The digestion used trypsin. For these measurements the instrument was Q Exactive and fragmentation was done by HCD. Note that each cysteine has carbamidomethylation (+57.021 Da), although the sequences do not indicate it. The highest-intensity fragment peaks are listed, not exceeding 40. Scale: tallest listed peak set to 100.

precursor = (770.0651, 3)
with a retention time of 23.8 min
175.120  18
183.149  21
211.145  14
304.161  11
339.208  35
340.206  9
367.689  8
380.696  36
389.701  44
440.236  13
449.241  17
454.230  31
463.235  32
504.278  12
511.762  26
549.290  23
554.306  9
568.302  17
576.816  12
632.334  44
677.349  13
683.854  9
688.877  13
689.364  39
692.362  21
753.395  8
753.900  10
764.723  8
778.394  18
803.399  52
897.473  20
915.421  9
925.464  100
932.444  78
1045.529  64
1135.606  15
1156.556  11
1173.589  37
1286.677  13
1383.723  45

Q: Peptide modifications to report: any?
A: No modifications to list.

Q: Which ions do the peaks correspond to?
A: y1 = 175.120 | internal-PL-CO = 183.149 | internal-PL = 211.145 | y2 = 304.161 | b7-H2O^2+ = 380.696 | b7^2+ = 389.701 | b8-H2O^2+ = 454.230 | b8^2+ = 463.235 | y4 = 504.278 | b9^2+ = 511.762 | b5 = 549.290 | b10^2+ = 568.302 | y5 = 632.334 | b6 = 677.349 | y12-NH3^2+ = 683.854 | b12^2+ = 688.877 | y6 = 689.364 | y12^2+ = 692.362 | b13^2+ = 753.395 | b13^2+ isotope = 753.900 | b7 = 778.394 | y7 = 803.399 | a8 = 897.473 | y8-NH3 = 915.421 | b8 = 925.464 | y8 = 932.444 | y9 = 1045.529 | b10 = 1135.606 | y10-NH3 = 1156.556 | y10 = 1173.589 | y11 = 1286.677 | y12 = 1383.723

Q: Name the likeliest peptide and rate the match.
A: RPASHQTFPLQLENGQTVER
Reliability: near certain

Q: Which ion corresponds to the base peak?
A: The peak at m/z 925.464 belongs to b8, i.e. the first 8 residues (RPASHQTF), charge 1+.

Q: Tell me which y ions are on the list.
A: y1, y2, y4, y5, y6, y7, y8, y9, y10, y11 and y12.

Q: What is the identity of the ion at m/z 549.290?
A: Ion b5 is the peak at m/z 549.290: the first 5 residues (RPASH), charge 1+.